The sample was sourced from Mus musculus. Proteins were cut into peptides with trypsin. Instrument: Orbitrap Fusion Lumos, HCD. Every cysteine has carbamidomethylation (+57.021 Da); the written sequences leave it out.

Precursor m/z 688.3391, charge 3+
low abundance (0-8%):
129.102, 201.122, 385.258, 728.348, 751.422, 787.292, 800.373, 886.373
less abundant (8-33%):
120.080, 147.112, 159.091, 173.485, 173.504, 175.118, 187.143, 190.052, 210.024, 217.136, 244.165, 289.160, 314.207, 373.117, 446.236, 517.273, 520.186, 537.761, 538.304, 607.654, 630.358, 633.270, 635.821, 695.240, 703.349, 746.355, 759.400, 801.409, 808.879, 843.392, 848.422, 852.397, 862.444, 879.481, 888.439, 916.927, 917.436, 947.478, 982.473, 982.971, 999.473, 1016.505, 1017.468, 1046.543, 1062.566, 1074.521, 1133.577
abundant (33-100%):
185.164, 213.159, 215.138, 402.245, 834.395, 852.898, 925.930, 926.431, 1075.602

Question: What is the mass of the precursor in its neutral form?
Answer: A neutral mass of 2061.995 Da follows from (m/z − 1.00728) × 3.

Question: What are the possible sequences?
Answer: VLFSGSSDHSVIMWDIGGR [0.99]

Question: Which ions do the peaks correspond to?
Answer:
m/z 175.118: y1
m/z 289.160: y3
m/z 402.245: y4
m/z 517.273: y5
m/z 703.349: y6
m/z 834.395: y7
m/z 947.478: y8
m/z 1046.543: y9
m/z 1133.577: y10
m/z 635.821: y11++
m/z 808.879: y15++
m/z 852.397: y16++
m/z 925.930: y17++
m/z 982.473: y18++
m/z 213.159: b2
m/z 1017.468: b10
m/z 728.348: y13-NH3++
m/z 800.373: y15-NH3++
m/z 843.392: y16-H2O++
m/z 916.927: y17-H2O++
m/z 185.164: a2
m/z 120.080: immonium F
m/z 159.091: immonium W
m/z 852.898: y16++ iso1
m/z 917.436: y17-H2O++ iso1
m/z 926.431: y17++ iso1
m/z 982.971: y18++ iso1
Likely interfering peptide: MIPCDFLIPVQTQHPIR (3+, m/z 689.03): y3 385.258, y6 751.422, y7 879.481, y9 1075.602